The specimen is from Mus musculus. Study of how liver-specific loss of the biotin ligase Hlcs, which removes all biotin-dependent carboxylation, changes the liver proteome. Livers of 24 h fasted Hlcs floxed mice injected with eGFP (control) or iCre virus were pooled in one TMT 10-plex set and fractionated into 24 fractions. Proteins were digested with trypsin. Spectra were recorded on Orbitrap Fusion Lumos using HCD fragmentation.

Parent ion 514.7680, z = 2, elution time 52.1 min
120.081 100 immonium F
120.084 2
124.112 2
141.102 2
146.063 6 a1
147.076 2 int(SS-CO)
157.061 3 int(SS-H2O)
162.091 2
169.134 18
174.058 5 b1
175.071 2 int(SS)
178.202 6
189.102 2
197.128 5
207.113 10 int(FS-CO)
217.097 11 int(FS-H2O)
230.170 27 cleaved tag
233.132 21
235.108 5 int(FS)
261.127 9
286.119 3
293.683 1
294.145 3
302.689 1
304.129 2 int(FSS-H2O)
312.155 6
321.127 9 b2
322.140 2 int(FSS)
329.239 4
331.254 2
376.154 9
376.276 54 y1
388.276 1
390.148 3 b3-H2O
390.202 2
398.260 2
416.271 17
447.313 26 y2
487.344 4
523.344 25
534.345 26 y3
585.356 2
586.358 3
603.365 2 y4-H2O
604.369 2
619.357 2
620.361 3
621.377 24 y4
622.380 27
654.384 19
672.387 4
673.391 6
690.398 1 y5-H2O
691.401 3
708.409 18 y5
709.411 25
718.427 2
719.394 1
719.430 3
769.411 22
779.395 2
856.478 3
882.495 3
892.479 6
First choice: [Acetyl]-MFSSSAK[TMT6plex], 99%
Mods: acetylation on the N-terminus and a TMT 6/10/11-plex tag on K7; Calculated monoisotopic mass: 1027.5211 Da; Mass error: +0.3 ppm; Protein match: Small ribosomal subunit protein eS7 (Rps7, P62082)